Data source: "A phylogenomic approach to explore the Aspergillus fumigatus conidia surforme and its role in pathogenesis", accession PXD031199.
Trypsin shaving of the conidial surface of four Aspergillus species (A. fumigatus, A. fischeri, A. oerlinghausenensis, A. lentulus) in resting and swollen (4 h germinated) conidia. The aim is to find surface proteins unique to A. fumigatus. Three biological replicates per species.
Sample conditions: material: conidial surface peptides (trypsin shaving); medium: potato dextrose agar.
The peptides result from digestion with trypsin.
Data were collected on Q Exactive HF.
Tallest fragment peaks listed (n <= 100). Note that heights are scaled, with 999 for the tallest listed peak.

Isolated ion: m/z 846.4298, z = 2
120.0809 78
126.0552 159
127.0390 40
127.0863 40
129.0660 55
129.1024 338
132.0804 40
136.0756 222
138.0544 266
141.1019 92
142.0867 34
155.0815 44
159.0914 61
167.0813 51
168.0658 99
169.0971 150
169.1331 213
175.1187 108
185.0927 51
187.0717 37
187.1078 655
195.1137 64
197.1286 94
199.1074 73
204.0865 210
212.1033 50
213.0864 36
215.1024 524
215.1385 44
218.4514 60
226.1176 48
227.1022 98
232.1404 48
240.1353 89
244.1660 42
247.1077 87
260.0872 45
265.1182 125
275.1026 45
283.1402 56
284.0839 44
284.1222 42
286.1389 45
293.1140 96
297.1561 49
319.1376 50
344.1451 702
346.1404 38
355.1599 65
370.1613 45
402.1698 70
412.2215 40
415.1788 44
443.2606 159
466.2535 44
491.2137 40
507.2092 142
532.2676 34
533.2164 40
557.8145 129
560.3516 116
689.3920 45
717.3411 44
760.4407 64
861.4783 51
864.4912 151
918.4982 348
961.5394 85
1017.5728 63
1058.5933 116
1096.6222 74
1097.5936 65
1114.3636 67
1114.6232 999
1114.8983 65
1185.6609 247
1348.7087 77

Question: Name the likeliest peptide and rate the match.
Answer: DVEYAPVGTAETKVGR - 99%

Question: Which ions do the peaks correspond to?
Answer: Imm-Y at 136.08 | internal-AP-CO at 141.10 | internal-AP at 169.10 | internal-PV-CO at 169.13 | y1 at 175.12 | a2 at 187.11 | internal-PV at 197.13 | b2 at 215.10 | y2 at 232.14 | internal-EY-CO at 265.12 | internal-EY-H2O at 275.10 | internal-EY at 293.11 | b3 at 344.15 | b4 at 507.21 | y11 2+ at 557.81 | y5 at 560.35 | y6 at 689.39 | y8 at 861.48 | y9 at 918.50 | y10 at 1017.57 | y11-NH3 at 1097.59 | y11 at 1114.62 | y12 at 1185.66

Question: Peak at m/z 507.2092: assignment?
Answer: Peak at m/z 507.2092, assigned b4: the first 4 residues (DVEY), charge 1+.

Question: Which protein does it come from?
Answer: Peptidyl-prolyl cis-trans isomerase (NFIA_080530, A1DFF2, Neosartorya fischeri), residues 7 to 22.

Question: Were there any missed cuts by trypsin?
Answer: Missed after K13; count 1.